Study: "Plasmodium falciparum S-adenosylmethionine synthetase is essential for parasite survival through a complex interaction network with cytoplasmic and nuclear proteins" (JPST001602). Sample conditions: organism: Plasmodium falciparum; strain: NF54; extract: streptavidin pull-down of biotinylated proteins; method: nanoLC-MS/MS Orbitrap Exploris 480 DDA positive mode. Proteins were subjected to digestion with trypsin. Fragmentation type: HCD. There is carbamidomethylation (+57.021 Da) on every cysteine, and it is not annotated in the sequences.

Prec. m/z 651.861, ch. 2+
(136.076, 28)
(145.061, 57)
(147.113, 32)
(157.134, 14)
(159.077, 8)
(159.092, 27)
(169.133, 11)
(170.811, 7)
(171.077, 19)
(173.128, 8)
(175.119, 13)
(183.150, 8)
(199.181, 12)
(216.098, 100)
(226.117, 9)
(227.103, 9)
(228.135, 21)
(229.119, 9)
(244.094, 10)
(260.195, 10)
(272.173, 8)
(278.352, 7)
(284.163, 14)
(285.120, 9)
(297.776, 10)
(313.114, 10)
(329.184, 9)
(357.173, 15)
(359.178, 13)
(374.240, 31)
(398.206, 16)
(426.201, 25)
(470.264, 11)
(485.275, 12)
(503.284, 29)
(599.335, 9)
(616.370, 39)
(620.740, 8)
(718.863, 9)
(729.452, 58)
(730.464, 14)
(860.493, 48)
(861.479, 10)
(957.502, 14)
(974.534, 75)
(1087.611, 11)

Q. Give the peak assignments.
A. y1 at 147.113, y2 at 260.195, y3 at 374.240, y4 at 503.284, y5 at 616.370, y6 at 729.452, y7 at 860.493, y8 at 974.534, y9 at 1087.611, b2 at 145.061, b3 at 216.098, b4 at 329.184, y4-H2O at 485.275, y5-NH3 at 599.335, y8-NH3 at 957.502, b5-NH3 at 426.201, int(LN) at 228.135, int(EN) at 244.094, int(LNM) at 359.178, int(LLEN) at 470.264

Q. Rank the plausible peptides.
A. SGALNMLLENLK (prob. 99%)